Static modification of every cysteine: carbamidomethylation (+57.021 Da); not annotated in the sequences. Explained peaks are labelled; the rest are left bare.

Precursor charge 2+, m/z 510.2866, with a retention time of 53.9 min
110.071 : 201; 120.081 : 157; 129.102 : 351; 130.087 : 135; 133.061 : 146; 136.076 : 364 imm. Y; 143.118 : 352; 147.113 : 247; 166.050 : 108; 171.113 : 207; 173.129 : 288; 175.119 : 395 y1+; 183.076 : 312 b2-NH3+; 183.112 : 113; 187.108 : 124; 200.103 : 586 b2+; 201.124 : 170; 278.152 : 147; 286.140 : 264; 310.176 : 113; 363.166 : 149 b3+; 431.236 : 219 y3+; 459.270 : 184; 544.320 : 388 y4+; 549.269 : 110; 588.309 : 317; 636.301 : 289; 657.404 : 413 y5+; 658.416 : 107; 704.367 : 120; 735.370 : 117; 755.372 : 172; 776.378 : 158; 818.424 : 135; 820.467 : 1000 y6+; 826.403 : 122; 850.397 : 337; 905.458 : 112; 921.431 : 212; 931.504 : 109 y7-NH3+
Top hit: AQYLIQQR, 99%
Molecular formula: C45H74N14O13
Monoisotopic mass: 1018.5560 Da
Matched intensity: 41%
Cleavages seen: 5 of 7
Order not fixed by the main ion series: A1-Q2
Looks chimeric with: VADVSGDVMK (2+, m/z 510.75): 147.113 y1+, 171.113 b2+, 278.152 y2+, 286.140 b3+, 549.269 y5+, 636.301 y6+, 735.370 y7+, 850.397 y8+, 921.431 y9+

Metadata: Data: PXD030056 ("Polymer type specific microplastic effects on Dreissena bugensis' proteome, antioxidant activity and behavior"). The biological material was derived from Dreissena rostriformis bugensis. Experimental condition: material: digestive gland. Digest: trypsin. The instrument used was Q Exactive HF-X.